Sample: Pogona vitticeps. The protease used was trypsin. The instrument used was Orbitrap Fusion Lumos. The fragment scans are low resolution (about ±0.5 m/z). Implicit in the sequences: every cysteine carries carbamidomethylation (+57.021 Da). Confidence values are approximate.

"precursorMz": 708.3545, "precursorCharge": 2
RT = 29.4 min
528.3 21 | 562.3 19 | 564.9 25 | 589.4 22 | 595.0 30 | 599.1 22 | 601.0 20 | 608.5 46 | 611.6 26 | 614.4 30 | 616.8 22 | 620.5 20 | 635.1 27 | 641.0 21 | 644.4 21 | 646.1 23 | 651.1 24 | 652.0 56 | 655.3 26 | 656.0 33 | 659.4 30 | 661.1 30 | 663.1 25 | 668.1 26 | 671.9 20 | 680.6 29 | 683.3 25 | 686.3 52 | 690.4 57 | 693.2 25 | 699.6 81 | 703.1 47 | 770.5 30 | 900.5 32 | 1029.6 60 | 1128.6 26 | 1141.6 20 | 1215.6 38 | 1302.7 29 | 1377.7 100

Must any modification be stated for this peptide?
No modifications to list.

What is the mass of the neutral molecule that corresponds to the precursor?
The calculation (m/z − 1.00728) × 2 returns 1414.694 Da.

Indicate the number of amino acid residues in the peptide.
Its length is 12 residues.

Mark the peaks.
y9++ 564.9 | y10++ 608.5 | y11++ 652.0 | parent-H2O++ 699.6 | y7 900.5 | y8 1029.6 | y9 1128.6 | b10 1141.6 | y10 1215.6 | y11 1302.7

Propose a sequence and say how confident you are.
{"ISSVEEETHEKK": "firm, 99%"}

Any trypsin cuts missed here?
Yes; the enzyme missed 1, after K11.

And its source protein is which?
Myomesin-1 isoform X1 (MYOM1, A0ABM5GB75), residues 203 to 214.

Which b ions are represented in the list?
b10.